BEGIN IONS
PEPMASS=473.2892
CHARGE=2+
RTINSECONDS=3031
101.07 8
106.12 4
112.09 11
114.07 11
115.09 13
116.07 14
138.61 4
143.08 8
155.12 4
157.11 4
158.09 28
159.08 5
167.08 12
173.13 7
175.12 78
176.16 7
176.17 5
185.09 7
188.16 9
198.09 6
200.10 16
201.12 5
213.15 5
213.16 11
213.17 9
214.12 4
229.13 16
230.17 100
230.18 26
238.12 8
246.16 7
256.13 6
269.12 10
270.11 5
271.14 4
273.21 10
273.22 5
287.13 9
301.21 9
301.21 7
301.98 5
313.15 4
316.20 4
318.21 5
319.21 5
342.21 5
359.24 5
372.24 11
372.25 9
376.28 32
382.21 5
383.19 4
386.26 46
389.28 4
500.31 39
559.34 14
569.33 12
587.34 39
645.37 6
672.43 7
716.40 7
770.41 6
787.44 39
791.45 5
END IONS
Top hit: [+229.1629]-AAQSIAR - 0.99
Error: +3.4 ppm
Explained intensity: 50%
Protein: Prohibitin (Phb2, A8DYI6)
Position in protein: 257-263
Precursor neutral mass: 944.564 Da
Residues the ladder does not order: none
Assigned peaks: 230.17 [whole tag] | 175.12 [y1] | 587.34 [b4] | 500.31 [b3] | 158.09 [y1-NH3] | 229.13 [y2-NH3] | 559.34 [a4] | 569.33 [b4-H2O] | 372.24 [b2] | 112.09 [imm. R-NH3] | 273.21 [a1] | 269.12 [internal AQS-H2O] | 287.13 [internal AQS] | 301.21 [b1] | 101.07 [imm. Q] | 246.16 [y2] | 645.37 [y6] | 359.24 [y3] | 342.21 [y3-NH3] | 157.11 [y1-H2O]

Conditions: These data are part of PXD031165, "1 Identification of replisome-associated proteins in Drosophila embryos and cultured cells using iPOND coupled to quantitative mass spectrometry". The material is from Drosophila melanogaster. iPOND (isolation of proteins on nascent DNA) coupled to TMT quantitative proteomics was used to identify replication fork-associated proteins in post-MZT Drosophila embryos and cultured S2 cells. EdU pulse-labelled samples were compared with thymidine chase controls across biological replicates multiplexed in one TMT experiment per system. Experimental condition: material: whole embryos; time: 3-5 h after egg laying (post-MZT); extract: iPOND streptavidin pull-down of EdU-labelled nascent chromatin; multiplexed conditions: EdU pulse and thymidine chase replicates. Protease: trypsin. Spectra were acquired by HCD fragmentation.